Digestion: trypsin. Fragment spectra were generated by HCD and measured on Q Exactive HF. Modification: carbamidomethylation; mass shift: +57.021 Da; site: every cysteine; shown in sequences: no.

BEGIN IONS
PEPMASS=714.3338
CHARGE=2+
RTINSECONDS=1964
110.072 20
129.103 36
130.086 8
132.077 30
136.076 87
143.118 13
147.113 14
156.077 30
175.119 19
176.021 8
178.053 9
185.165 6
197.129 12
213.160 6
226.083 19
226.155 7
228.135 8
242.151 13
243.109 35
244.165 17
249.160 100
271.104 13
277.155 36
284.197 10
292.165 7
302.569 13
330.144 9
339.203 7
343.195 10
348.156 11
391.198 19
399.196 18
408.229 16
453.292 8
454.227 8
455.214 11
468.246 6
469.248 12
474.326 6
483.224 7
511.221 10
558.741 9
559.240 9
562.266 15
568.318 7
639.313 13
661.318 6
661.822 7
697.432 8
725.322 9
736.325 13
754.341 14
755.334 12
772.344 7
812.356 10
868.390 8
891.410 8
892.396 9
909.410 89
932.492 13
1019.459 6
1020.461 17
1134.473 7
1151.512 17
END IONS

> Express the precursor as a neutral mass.
1426.653 Da [(m/z − 1.00728) × 2].

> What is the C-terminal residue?
The residue is histidine (H).

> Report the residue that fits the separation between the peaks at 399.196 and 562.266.
They sit 163.070 apart, and that matches tyrosine (Y) (residue mass 163.063).

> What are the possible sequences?
YINQPSYYKDH [99%]

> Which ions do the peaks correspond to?
249.160 (a2) | 909.410 (y7) | 136.076 (immonium Y) | 277.155 (b2) | 243.109 (internal NQ) | 156.077 (y1) | 110.072 (immonium H) | 391.198 (b3) | 399.196 (y3) | 1151.512 (y9) | 562.266 (y4) | 754.341 (internal PSYYKD) | 639.313 (internal PSYYK) | 271.104 (y2) | 455.214 (y7++) | 348.156 (internal PSY) | 812.356 (y6) | 511.221 (internal PSYY) | 725.322 (y5) | 330.144 (internal PSY-H2O) | 891.410 (y7-H2O) | 228.135 (internal IN) | 1134.473 (y9-NH3) | 292.165 (internal YK) | 1019.459 (y8-H2O)